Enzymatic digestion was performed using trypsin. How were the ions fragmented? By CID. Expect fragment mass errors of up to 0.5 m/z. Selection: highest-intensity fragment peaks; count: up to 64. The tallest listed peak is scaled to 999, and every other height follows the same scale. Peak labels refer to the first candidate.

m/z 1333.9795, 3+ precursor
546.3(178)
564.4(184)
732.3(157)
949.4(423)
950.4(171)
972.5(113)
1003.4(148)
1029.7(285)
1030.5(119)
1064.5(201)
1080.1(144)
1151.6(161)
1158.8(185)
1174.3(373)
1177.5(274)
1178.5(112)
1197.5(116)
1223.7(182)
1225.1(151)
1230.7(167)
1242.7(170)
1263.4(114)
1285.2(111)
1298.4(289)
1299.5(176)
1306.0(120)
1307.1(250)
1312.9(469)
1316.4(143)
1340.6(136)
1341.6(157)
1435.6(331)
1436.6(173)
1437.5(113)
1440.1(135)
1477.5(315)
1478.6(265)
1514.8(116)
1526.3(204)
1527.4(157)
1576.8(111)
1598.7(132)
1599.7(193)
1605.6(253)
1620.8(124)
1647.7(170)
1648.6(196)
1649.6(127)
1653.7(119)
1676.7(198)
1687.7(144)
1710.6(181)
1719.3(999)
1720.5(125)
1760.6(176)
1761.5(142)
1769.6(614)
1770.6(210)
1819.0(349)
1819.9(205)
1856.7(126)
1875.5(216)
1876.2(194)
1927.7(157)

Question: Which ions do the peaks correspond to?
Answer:
949.4  y7
1064.5  y8 +D
1177.5  y9 +L
1340.6  y10 +Y
1477.5  y11 +H
1576.8  y12 +V
1647.7  y13 +A
1029.7  y17²⁺
1080.1  y18²⁺ +T
1174.3  y20²⁺ +GM
1230.7  y21²⁺ +I
1598.7  y27²⁺
1819.0  y32²⁺
1875.5  y33²⁺ +I
564.4  b5
1151.6  b11
1653.7  b15
1526.3  b28²⁺
1927.7  b34²⁺
546.3  b5-H2O
1769.6  y31²⁺ or b32²⁺
950.4  y7 iso1
1178.5  y9 iso1
1478.6  y11 iso1
1648.6  y13 iso1

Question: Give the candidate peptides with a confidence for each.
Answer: HLIVTPSGC(+57.02)GEQNM(+15.99)IGMTPTVIAVHYLDETEQWEK - high

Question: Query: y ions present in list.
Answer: y7, y8, y9, y10, y11, y12, y13, y17, y18, y20, y21, y27, y32 and y33.

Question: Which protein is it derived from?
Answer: Complement C3 (C3, P01024), residues 1002 to 1036.